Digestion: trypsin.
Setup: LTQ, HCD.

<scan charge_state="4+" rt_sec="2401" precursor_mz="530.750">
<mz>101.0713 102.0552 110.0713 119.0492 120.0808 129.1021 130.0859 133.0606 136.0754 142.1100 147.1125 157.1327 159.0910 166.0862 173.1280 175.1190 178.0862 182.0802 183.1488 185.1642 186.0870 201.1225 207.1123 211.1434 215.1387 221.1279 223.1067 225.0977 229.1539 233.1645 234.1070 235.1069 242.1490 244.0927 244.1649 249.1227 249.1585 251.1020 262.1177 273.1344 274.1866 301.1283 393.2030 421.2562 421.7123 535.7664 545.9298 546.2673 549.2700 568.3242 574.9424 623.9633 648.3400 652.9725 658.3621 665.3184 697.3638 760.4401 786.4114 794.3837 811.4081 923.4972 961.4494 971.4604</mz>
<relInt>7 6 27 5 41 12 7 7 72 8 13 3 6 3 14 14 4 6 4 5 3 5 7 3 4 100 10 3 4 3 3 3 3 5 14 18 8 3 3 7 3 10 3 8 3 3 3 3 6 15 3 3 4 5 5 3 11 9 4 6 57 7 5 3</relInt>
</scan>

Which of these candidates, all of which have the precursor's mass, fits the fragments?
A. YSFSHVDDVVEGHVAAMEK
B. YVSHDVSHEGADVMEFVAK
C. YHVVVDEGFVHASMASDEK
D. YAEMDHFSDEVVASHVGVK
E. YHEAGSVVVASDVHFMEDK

Best fit: A

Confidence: 0.99
Matched peaks: {"y1": 147.11, "y5": 549.27, "y6": 648.34, "y7(2+)": 393.20, "y8(2+)": 421.71, "y9": 971.46, "y10(2+)": 535.77, "y15(3+)": 545.93, "y16(3+)": 574.94, "y17(3+)": 623.96, "y18(3+)": 652.97, "b2": 251.10, "y1-H2O": 129.10, "y1-NH3": 130.09, "a2": 223.11, "VAA internal": 242.15, "imm(E)": 102.06, "imm(H)": 110.07, "imm(F)": 120.08, "imm(Y)": 136.08, "y15(3+) 13C": 546.27}
Likely interfering peptide: TFNEFFVR, 2+, precursor 530.27. Ions: y1 175.12, b2 249.12, y2 274.19, y3 421.26, y4 568.32, y5 697.36, y6 811.41